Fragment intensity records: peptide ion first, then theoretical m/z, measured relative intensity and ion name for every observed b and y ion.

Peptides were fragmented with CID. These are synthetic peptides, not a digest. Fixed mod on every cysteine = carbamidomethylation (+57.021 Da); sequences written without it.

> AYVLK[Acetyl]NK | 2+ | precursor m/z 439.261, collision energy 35
[235.108:510] (b2)
[261.156:60] (y2)
[322.211:100] (y5++)
[334.176:390] (b3)
[403.742:50] (y6++)
[431.261:250] (y3)
[447.260:50] (b4)
[544.345:610] (y4)
[617.366:100] (b5)
[643.414:1000] (y5)
[731.409:20] (b6)

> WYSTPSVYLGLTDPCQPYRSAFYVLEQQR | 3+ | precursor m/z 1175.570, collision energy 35
[350.150:20] (b2)
[437.182:20] (b3)
[538.230:10] (b4)
[560.279:20] (y4)
[673.363:20] (y5)
[698.870:20] (y11++)
[772.431:20] (y6)
[821.383:20] (b7)
[828.928:90] (y13++)
[892.958:20] (y14++)
[935.495:30] (y7)
[984.446:10] (b8)
[1021.499:1000] (y16++)
[1079.013:150] (y17++)
[1082.563:40] (y8)
[1097.530:20] (b9)
[1129.537:200] (y18++)
[1143.038:30] (b19++)
[1153.600:40] (y9)
[1154.552:40] (b10)
[1186.079:20] (y19++)
[1186.554:20] (b20++)
[1214.589:470] (y20++)
[1240.632:20] (y10)
[1267.636:30] (b11)
[1271.131:210] (y21++)
[1352.663:490] (y22++)
[1368.683:10] (b12)
[1396.733:10] (y11)
[1402.197:30] (y23++)
[1445.713:60] (y24++)
[1483.710:110] (b13)
[1494.240:900] (y25++)
[1544.763:120] (y26++)
[1547.736:20] (b26++)
[1588.280:530] (y27++)
[1669.811:40] (y28++)
[1675.795:10] (b28++)

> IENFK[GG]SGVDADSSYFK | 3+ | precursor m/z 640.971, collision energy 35
[243.134:250] (b2)
[272.642:20] (y4++)
[294.181:40] (y2)
[357.177:110] (b3)
[373.671:30] (y6++)
[409.190:30] (y7++)
[417.211:20] (b6++)
[445.722:20] (b7++)
[457.245:80] (y3)
[466.703:90] (y8++)
[495.256:210] (b8++)
[504.245:190] (b4)
[516.238:90] (y9++)
[544.277:170] (y4)
[544.748:120] (y10++)
[552.770:350] (b9++)
[588.264:370] (y11++)
[631.309:270] (y5)
[689.318:80] (b12++)
[709.333:340] (y12++)
[732.834:60] (b13++)
[746.336:690] (y6)
[782.868:290] (y13++)
[814.365:60] (b14++)
[817.373:370] (y7)
[833.415:80] (b6)
[839.889:1000] (y14++)
[887.900:60] (b15++)
[890.437:80] (b7)
[904.410:330] (y15++)
[932.400:860] (y8)
[989.505:110] (b8)
[1031.468:40] (y9)
[1088.490:70] (y10)
[1104.532:10] (b9)
[1175.569:80] (b10)

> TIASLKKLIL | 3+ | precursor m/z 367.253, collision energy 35
[215.139:50] (b2)
[443.310:1000] (y8++)
[499.852:130] (y9++)

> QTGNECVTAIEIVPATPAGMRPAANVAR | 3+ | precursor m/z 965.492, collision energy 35
[530.305:20] (y5)
[605.827:80] (y12++)
[656.351:50] (y13++)
[691.870:10] (y14++)
[698.394:30] (y7)
[740.396:1000] (y15++)
[789.320:20] (b7)
[789.930:300] (y16++)
[846.472:240] (y17++)
[854.495:30] (y8)
[890.367:60] (b8)
[910.994:560] (y18++)
[1003.054:230] (y20++)
[1053.578:400] (y21++)
[1074.488:30] (b10)
[1103.112:150] (y22++)
[1147.567:40] (b22++)
[1183.128:240] (y23++)
[1203.531:20] (b11)
[1218.604:10] (b24++)
[1247.649:70] (y24++)
[1275.626:10] (b25++)
[1304.670:50] (y25++)
[1316.615:20] (b12)
[1325.160:30] (b26++)
[1333.181:180] (y26++)
[1360.678:50] (b27++)
[1382.732:20] (y14)
[1383.705:10] (y27++)
[1415.683:40] (b13)